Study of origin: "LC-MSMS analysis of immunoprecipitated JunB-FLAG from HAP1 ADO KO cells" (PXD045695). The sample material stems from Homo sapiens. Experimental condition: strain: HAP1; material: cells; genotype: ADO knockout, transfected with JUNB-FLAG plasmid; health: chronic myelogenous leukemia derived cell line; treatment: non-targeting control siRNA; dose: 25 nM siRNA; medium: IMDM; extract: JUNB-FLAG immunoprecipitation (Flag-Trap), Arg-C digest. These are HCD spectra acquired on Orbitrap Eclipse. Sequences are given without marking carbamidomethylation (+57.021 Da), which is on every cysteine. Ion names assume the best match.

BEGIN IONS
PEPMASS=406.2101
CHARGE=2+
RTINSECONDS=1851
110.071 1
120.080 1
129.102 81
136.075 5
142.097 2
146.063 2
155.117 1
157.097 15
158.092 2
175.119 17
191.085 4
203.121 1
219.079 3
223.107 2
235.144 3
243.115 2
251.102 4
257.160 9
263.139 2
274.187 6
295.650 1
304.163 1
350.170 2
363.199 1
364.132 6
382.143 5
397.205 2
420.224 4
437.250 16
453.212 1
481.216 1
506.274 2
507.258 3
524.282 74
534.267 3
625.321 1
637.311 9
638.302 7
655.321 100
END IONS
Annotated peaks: 175.119 -> y1, 274.187 -> y2, 437.250 -> y3, 524.282 -> y4, 655.321 -> y5, 157.097 -> b2, 158.092 -> y1-NH3, 257.160 -> y2-NH3, 420.224 -> y3-NH3, 506.274 -> y4-H2O, 507.258 -> y4-NH3, 129.102 -> a2, 397.205 -> parent-H2O++, 191.085 -> internal MS-CO, 219.079 -> internal MS, 223.107 -> internal SY-CO, 235.144 -> internal YV-CO, 251.102 -> internal SY, 263.139 -> internal YV, 350.170 -> internal SYV, 364.132 -> internal MSY-H2O, 382.143 -> internal MSY, 136.075 -> immonium Y
Candidate: GVMSYVR [0.99]
Molecular formula: C35H58N10O10S
Calculated monoisotopic mass: 810.4058 Da
Mass error: -0.2 ppm
Bond coverage: 5 of 6
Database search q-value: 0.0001
Protein match: Interferon regulatory factor 3 (IRF3, Q14653)
Protein positions: 256-262
Species: Homo sapiens
Residues whose order the peaks leave open: G1-V2